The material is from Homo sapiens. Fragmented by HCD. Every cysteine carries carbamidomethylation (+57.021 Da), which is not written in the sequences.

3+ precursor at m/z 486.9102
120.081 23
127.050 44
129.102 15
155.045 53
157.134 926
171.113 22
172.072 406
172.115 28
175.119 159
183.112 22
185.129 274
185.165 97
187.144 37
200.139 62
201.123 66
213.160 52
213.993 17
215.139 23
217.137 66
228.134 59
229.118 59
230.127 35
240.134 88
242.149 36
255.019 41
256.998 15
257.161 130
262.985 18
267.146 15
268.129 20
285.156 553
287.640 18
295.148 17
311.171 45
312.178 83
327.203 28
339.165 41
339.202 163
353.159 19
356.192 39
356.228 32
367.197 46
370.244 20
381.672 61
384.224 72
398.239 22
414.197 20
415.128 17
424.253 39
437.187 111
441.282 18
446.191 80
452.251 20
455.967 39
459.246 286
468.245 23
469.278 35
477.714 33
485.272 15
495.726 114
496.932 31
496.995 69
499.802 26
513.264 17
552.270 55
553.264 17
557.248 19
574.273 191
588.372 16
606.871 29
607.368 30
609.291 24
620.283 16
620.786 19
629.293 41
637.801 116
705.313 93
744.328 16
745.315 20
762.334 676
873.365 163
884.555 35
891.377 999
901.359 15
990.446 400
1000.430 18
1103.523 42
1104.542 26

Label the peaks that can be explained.
175.119 -> y1 | 312.178 -> y2 | 459.246 -> y3 | 230.127 -> y3^2 | 574.273 -> y4 | 287.640 -> y4^2 | 705.313 -> y5 | 353.159 -> y5^2 | 762.334 -> y6 | 381.672 -> y6^2 | 891.377 -> y7 | 446.191 -> y7^2 | 990.446 -> y8 | 495.726 -> y8^2 | 1103.523 -> y9 | 552.270 -> y9^2 | 609.291 -> y10^2 | 637.801 -> y11^2 | 185.129 -> b2 | 242.149 -> b3 | 356.192 -> b4 | 469.278 -> b5 | 295.148 -> y2-NH3 | 557.248 -> y4-NH3 | 744.328 -> y6-H2O | 745.315 -> y6-NH3 | 873.365 -> y7-H2O | 437.187 -> y7-H2O^2 | 629.293 -> y11-NH3^2 | 339.165 -> b4-NH3 | 452.251 -> b5-NH3 | 157.134 -> a2 | 441.282 -> a5 | 171.113 -> int LG | 172.072 -> int GN | 185.165 -> int LV-CO | 200.139 -> int NL-CO | 201.123 -> int VE-CO | 213.160 -> int LV | 228.134 -> int NL | 229.118 -> int VE | 285.156 -> int LGN | 327.203 -> int NLV | 384.224 -> int GNLV | 398.239 -> int LGNL | 120.081 -> immonium F

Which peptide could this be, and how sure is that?
ALGNLVEGMDFHR, confident

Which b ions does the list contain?
b2, b3, b4 and b5.

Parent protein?
Calcium/calmodulin-dependent protein kinase type II subunit beta (CAMK2B, Q13554), residues 572 to 584 (shared; other genes: 1).

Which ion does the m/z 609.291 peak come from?
You are looking at y10^2 at m/z 609.291, which corresponds to the last 10 residues (NLVEGMDFHR), charge 2+.

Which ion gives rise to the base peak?
The peak at m/z 891.377 is y7: the last 7 residues (EGMDFHR), charge 1+.